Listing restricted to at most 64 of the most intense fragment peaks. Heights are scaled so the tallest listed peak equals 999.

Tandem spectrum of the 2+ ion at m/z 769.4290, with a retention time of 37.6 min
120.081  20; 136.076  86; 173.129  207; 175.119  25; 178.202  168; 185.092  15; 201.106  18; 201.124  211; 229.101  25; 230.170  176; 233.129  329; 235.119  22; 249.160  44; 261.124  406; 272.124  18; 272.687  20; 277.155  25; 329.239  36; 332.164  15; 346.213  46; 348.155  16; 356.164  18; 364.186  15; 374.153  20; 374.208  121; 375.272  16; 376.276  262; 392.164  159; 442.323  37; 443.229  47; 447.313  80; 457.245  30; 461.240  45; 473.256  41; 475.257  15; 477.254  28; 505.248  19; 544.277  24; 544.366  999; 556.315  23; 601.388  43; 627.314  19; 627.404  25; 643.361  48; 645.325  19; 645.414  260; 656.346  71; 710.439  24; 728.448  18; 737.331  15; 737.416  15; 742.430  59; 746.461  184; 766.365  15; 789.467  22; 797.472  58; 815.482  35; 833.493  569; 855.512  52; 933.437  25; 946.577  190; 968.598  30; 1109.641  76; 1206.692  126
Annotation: Imm-Y 136.076, a2 173.129, internal MP-CO 201.106, b2 201.124, internal MP 229.101, intact tag 230.170, internal PY-CO 233.129, internal YI-CO 249.160, internal PY 261.124, internal YI 277.155, b3 332.164, internal YIS 364.186, internal PYI 374.208, y1 376.276, internal MPY 392.164, y2 447.313, internal PYIS 461.240, internal MPYI 505.248, y3 544.366, y4-H2O 627.404, y4 645.414, y5-H2O 728.448, y5 746.461, y6-H2O 815.482, y6 833.493, y7 946.577, y8 1109.641, y9 1206.692
Plausible peptides:
#1 TVMPYISTTPAK(+229.16) | 0.99
PTMs: a TMT 6/10/11-plex tag on K12 | Formula: C67[13C]4H117N14[15N]O20S | Theoretical neutral mass: 1536.8425 Da | Explained intensity: 80% | Protein's organism: Mus musculus

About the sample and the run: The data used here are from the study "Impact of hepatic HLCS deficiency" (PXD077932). The biological material was derived from Mus musculus. The sample: run type: fraction series; material: liver; genotype: Hlcs floxed; time: 24 h fasted; tmt mix: eGFP-injected control and iCre-injected Hlcs liver knockout; fraction: 2. Digestion of the proteins employed trypsin. Peptides were fragmented with HCD and the spectra were recorded on Orbitrap Fusion Lumos.